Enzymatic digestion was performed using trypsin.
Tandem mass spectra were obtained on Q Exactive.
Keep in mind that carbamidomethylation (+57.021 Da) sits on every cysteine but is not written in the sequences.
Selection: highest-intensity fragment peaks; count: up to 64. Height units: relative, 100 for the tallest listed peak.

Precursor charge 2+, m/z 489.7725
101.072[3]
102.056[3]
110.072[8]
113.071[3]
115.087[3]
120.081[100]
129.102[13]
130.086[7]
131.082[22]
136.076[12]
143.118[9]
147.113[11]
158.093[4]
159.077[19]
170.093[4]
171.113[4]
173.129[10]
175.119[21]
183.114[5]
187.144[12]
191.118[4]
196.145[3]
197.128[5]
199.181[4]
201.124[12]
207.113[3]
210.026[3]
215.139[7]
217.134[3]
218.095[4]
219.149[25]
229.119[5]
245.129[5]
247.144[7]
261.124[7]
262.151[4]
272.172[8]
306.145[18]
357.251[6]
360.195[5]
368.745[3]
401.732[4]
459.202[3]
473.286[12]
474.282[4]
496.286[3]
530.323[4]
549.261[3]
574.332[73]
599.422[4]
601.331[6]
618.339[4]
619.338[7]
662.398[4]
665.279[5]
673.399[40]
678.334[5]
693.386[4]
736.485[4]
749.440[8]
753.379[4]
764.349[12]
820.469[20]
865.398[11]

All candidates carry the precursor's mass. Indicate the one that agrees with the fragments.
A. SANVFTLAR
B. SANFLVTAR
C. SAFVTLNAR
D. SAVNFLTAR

Answer C: SAFVTLNAR.

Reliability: secure
Assigned peaks:
Imm-F: 120.081
y5: 574.332
y6: 673.399
int FV-CO: 219.149
a2: 131.082
y1: 175.119
y7: 820.469
b2: 159.077
b3: 306.145
y4: 473.286
int TL-CO: 187.144
int VT: 201.124
int VT-CO: 173.129
b6: 619.338
int FV: 247.144
int TL: 215.139
b6-H2O: 601.331
int VT-H2O: 183.114
int TL-H2O: 197.128
y3: 360.195
y1-NH3: 158.093
y7-H2O++: 401.732